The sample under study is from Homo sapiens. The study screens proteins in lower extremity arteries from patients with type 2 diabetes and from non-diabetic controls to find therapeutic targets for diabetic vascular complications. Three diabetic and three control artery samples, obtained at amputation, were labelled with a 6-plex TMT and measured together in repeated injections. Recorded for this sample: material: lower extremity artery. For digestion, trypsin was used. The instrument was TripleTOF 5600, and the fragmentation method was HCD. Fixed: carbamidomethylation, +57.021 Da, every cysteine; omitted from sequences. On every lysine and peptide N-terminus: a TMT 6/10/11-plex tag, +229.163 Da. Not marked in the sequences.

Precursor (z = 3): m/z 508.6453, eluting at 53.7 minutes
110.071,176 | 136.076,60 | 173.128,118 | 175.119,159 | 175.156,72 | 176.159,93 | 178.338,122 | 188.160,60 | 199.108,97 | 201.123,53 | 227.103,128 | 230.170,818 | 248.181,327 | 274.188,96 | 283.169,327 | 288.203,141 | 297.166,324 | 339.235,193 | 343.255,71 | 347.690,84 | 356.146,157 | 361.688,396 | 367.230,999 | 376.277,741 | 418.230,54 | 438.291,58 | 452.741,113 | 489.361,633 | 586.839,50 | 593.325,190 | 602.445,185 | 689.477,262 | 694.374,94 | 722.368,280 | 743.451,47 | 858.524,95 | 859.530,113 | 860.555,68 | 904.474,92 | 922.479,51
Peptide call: HPEELSLLK (confidence 99%)
Modifications: only the fixed ones
Formula: C64[13C]8H120N14[15N]2O19
Intensity explained: 75%
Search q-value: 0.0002
Neutral mass: 1522.914 Da
Annotated peaks: y1 (376.277); y2 (489.361); y3 (602.445); y4 (689.477); b1 (367.230); b3 (593.325); b3(2+) (297.166); b4 (722.368); b4(2+) (361.688); b5(2+) (418.230); b6 (922.479); b6-H2O (904.474); b6-H2O(2+) (452.741); a1 (339.235); a4 (694.374); internal LS-CO (173.128); internal PE-CO (199.108); internal LS (201.123); internal PE (227.103); internal PEE (356.146); immonium H (110.071); cleaved tag (230.170)